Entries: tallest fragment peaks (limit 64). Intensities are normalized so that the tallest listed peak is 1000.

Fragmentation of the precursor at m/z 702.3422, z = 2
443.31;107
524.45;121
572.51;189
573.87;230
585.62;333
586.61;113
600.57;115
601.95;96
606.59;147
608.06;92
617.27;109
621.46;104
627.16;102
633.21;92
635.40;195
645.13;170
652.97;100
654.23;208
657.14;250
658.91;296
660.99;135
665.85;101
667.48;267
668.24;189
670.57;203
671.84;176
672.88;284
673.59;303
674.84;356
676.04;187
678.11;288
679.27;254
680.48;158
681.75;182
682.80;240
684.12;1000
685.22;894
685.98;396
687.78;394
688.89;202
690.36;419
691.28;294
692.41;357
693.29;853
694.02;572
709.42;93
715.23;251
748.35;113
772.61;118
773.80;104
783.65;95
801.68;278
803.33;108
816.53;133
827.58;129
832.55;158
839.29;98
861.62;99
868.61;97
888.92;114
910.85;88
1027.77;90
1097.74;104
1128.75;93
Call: GGGAGSSESEPLVTR (very strong)
Molecular formula: C56H94N18O24
Theoretical neutral mass: 1402.6688 Da
Error: +0.7 ppm
Bond coverage: 4 of 14
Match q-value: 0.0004
Protein match: Uncharacterized protein (SELMODRAFT_172313, D8RKX0)
Location: 2-16
Organism: Selaginella moellendorffii
Observed mass: 1402.670 Da
Order not fixed by the main ion series: G1-E8, P11-V13, T14-R15
Assigned peaks:
ion	m/z
precursor-H2O++	693.29
b9	690.36
y5	585.62
y7	801.68
y5 isotope	586.61
b13	1128.75

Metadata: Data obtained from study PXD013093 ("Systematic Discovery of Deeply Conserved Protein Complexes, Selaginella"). Sample: Selaginella moellendorffii. Proteins were digested with trypsin. Instrument = Orbitrap Fusion Lumos. Fragment tolerance: 0.5 m/z.